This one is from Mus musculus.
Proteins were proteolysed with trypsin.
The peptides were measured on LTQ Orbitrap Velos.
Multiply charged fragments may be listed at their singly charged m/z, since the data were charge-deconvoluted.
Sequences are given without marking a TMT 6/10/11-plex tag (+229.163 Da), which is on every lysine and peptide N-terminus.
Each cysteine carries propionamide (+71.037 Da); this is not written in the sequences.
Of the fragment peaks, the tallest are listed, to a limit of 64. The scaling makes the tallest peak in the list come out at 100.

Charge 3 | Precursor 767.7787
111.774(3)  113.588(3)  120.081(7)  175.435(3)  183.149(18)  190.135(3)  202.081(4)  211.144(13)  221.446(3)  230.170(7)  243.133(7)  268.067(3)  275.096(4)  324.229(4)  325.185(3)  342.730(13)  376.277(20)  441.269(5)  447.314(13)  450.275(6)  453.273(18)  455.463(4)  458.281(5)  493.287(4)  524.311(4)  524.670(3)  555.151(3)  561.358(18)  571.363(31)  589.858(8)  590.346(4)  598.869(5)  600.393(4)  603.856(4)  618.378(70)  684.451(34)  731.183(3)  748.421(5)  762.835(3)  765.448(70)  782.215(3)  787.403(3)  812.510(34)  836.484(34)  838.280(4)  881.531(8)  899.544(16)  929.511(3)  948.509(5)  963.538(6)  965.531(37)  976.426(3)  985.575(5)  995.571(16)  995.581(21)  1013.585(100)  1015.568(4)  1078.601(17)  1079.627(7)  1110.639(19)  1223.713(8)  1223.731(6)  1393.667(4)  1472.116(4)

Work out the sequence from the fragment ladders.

The precursor has m/z 767.7787 and charge 3+, which gives a neutral mass of 2300.314 Da.

In the y series, reading runs from the C-terminus and begins at water plus a proton (19.018):
y1 376.277: +357.259 = K(+229.16)
y2 447.314: +71.037 = A
y3 561.358: +114.044 = N
y4 618.378: +57.020 = G
y5 765.448: +147.070 = F
y6 836.484: +71.036 = A
y7 965.531: +129.047 = E
From the last y ion to the whole peptide (MH+): 1335.79 = residues left unassigned

b-ion ladder, read starting at the N-terminus, from a single proton (1.007):
b2 458.281: +457.274 = a gap, perhaps D + L/I, or E + V, or M + P, after taking off the terminal +229.16
b3 571.363: +113.082 = L/I
b4 684.451: +113.088 = L/I
b5 812.510: +128.059 = Q
b6 899.544: +87.034 = S
b7 1013.585: +114.041 = N
b8 1110.639: +97.054 = P
b9 1223.713: +113.074 = L/I

The complement of y 965.531 lies 113.08 from b 1223.713: L/I

These singly charged ions give only part of the sequence: (457.274 Da)LLQSNPLLEAFGNAK. Any L could be I.

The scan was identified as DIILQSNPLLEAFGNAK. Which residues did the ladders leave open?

[+229.1629]-DI accounts for the 457.274 gap (calc. 457.274).
Its calculated mass is 2300.315 Da, and the precursor gives 2300.314.

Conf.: 99%
Peak assignments:
m/z 376.28: y_1
m/z 447.31: y_2
m/z 561.36: y_3
m/z 618.38: y_4
m/z 765.45: y_5
m/z 836.48: y_6
m/z 965.53: y_7
m/z 458.28: b_2
m/z 571.36: b_3
m/z 684.45: b_4
m/z 812.51: b_5
m/z 899.54: b_6
m/z 1013.59: b_7
m/z 1110.64: b_8
m/z 1223.71: b_9
m/z 748.42: y_5-NH3
m/z 948.51: y_7-NH3
m/z 881.53: b_6-H2O
m/z 995.57: b_7-H2O
m/z 183.15: PL-CO internal
m/z 202.08: SN internal
m/z 211.14: PL internal
m/z 243.13: LE internal
m/z 324.23: PLL internal
m/z 325.19: NPL internal
m/z 453.27: PLLE internal
m/z 524.31: PLLEA internal
m/z 120.08: imm F
m/z 230.17: intact tag